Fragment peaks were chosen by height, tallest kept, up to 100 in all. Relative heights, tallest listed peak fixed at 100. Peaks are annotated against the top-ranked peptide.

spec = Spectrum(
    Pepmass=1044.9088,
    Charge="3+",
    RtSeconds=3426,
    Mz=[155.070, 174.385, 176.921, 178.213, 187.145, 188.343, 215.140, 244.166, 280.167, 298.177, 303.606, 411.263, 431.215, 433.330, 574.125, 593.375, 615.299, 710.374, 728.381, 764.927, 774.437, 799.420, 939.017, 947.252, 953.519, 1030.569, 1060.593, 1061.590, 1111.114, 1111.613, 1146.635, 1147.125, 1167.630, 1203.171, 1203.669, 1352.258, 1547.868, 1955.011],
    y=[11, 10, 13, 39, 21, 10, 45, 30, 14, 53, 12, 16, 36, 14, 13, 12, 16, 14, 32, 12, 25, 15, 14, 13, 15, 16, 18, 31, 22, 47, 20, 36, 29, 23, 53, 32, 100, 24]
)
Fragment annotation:
y2 +PK: 244.17
y9: 1030.57
y10 +H: 1167.63
y14: 1547.87
y14^2+: 774.44
y17^2+ +NML: 953.52
y19^2+ +TL: 1060.59
y20^2+ +T: 1111.11
y21^2+ +A: 1146.64
y22^2+ +L: 1203.17
b2 +IT: 215.14
b4 +TD: 431.22
b7 +PTV: 728.38
b3-H2O: 298.18
b7-H2O: 710.37
a2: 187.15
int(PTVL): 411.26
y20^2+ 13C: 1111.61
y22^2+ 13C: 1203.67
What it could be:
- ITTDPTVLATTLNMLPGLIHSPLIC(pam)TTPK	0.35

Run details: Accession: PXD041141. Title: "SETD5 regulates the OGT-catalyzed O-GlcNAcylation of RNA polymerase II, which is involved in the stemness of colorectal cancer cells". This one is from Homo sapiens. The study asks how SETD5 drives stemness of colorectal cancer cells and whether it mediates OGT-catalyzed O-GlcNAcylation of RNA polymerase II. For mass spectrometry, Flag-tagged SETD5 was expressed in HEK293T cells together with OGT under OGA inhibitor (Thiamet-G) treatment, immunoprecipitated, and gel-digested to map its O-GlcNAcylation sites. Experimental condition: strain: HEK293T; material: cells, anti-FLAG immunoprecipitate (SETD5 gel band); genotype: Flag-SETD5 and OGT overexpression; treatment: Thiamet-G (OGA inhibitor); extract: anti-FLAG immunoprecipitation, in-gel tryptic digest. Proteolysis: trypsin. Run on Orbitrap Fusion Lumos, fragmented with HCD.